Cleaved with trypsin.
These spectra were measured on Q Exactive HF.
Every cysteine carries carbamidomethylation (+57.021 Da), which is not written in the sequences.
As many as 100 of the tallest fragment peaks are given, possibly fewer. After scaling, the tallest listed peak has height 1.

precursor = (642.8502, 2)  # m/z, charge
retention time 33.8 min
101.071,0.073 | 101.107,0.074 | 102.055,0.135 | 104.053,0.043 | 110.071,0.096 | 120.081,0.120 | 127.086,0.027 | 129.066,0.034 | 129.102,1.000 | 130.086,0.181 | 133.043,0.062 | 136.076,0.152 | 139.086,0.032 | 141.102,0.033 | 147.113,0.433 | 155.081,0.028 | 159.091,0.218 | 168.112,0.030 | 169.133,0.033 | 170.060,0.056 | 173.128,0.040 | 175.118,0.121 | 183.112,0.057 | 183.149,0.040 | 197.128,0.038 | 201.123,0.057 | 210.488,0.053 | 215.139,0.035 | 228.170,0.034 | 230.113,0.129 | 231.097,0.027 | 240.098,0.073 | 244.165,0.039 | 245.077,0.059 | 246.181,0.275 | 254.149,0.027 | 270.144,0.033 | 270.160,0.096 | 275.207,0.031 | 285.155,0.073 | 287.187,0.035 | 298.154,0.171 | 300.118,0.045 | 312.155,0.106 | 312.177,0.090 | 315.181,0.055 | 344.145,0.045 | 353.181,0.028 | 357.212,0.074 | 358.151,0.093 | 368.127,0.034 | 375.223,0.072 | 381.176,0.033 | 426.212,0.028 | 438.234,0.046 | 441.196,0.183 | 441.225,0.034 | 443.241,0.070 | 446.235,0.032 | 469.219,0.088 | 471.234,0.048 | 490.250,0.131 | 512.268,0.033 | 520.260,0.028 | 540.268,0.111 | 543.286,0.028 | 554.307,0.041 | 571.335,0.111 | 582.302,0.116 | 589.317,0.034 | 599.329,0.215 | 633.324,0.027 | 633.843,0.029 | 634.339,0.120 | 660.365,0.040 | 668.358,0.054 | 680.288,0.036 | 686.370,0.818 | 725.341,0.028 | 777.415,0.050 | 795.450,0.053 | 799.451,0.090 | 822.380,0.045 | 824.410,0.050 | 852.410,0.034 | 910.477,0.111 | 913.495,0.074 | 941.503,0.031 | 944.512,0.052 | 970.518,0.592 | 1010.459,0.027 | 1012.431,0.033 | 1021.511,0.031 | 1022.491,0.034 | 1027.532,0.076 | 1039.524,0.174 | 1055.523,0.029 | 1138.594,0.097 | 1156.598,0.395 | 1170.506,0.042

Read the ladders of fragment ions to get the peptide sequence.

The precursor is at m/z 642.8502, its charge is 2+, and its neutral mass is 1283.686 Da.

The y ladder begins at 19.018 (water plus a proton) and is read from the C-terminus:
y1 147.113: +128.095 = K
y2 246.181: +99.068 = V
y3 375.223: +129.042 = E
y4 490.250: +115.027 = D
y5 589.317: +99.067 = V
y6 686.370: +97.053 = P
y7 799.451: +113.081 = L/I
y8 913.495: +114.044 = N
y9 970.518: +57.023 = G
y10 1156.598: +186.080 = W
From the end of the y ladder to the whole peptide (MH+): 128.10 = K

b series from the N-terminal end, starting value H+ (1.007):
b2 315.181: +314.174 = maybe K + W; order not shown
b? 599.329: +284.148 = maybe Q + R; order not shown
b? 795.450: +196.121 = maybe P + V; order not shown
b? 910.477: +115.027 = D
b? 1039.524: +129.047 = E
b? 1138.594: +99.070 = V
What is left from the last b ion to MH+ less water: 128.09 = K

It matches KWGNIPVDEVK, which is 1283.687 Da by calculation. Caveat: nothing in these steps tells L from I.

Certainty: 99%
Peak labels:
101.107	a1
102.055	imm. E
129.102	y1-H2O
130.086	y1-NH3
147.113	y1
159.091	imm. W
169.133	PV-CO internal
197.128	PV internal
228.170	y2-H2O
245.077	DE internal
246.181	y2
285.155	GNI internal
287.187	a2
298.154	b2-NH3
312.155	PVD internal
315.181	b2
344.145	VDE internal
357.212	y3-H2O
358.151	WGN internal
375.223	y3
441.196	PVDE internal
469.219	b4-NH3
471.234	WGNI internal
490.250	y4
520.260	b9^2
540.268	PVDEV internal
571.335	a5
582.302	b5-NH3
589.317	y5
599.329	b5
633.843	precursor-H2O^2
634.339	precursor-NH3^2
668.358	y6-H2O
686.370	y6
795.450	b7
799.451	y7
910.477	b8
913.495	y8
970.518	y9
1021.511	b9-H2O
1022.491	b9-NH3
1039.524	b9
1138.594	b10
1156.598	y10